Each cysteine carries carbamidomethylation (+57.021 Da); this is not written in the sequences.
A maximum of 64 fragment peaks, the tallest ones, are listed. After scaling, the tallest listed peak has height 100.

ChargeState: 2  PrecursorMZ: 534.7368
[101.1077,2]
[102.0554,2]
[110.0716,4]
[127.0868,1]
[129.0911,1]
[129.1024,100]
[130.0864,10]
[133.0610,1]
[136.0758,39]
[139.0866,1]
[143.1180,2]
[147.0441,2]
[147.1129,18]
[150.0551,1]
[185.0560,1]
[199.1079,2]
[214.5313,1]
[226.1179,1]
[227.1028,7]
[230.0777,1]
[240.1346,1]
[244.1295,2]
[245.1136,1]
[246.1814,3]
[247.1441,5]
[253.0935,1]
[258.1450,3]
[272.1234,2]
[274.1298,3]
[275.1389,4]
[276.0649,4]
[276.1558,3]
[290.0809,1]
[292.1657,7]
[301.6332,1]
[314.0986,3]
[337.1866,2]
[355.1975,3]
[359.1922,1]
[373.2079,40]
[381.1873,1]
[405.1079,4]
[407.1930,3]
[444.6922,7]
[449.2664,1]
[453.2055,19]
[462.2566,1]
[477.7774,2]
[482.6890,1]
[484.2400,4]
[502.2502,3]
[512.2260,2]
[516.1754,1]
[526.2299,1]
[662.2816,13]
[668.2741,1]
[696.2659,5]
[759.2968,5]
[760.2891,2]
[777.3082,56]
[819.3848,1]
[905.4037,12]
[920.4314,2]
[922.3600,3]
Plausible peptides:
  YKDCEPEK, confident
Mods: only the fixed ones; Molecular formula: C45H69N11O17S; Monoisotopic mass: 1067.4594 Da; Backbone bonds with an ion: 7 of 7; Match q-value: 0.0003; Observed mass: 1067.459 Da
Fragment assignments: 101.1077 [imm. K], 102.0554 [imm. E], 129.1024 [y1-H2O], 130.0864 [y1-NH3], 136.0758 [imm. Y], 147.1129 [y1], 199.1079 [EP-CO internal], 227.1028 [EP internal], 244.1295 [KD internal], 258.1450 [y2-H2O], 275.1389 [b2-NH3], 276.0649 [DC internal], 276.1558 [y2], 290.0809 [CE internal], 292.1657 [b2], 355.1975 [y3-H2O], 373.2079 [y3], 405.1079 [DCE internal], 407.1930 [b3], 444.6922 [y7-NH3++], 453.2055 [y7++], 484.2400 [y4-H2O], 502.2502 [y4], 516.1754 [CEPE internal], 662.2816 [y5], 668.2741 [a5], 696.2659 [b5], 759.2968 [y6-H2O], 760.2891 [y6-NH3], 777.3082 [y6], 905.4037 [y7], 922.3600 [b7]

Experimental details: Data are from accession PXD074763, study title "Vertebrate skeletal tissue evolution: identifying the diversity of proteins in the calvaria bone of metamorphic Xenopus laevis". The sample comes from Xenopus laevis. Sample details: material: calvaria bone (frontoparietal); time: stage NF60 (metamorphic tadpole). The enzyme used for digestion was trypsin. Acquisition details: instrument Q Exactive HF-X, fragmentation HCD.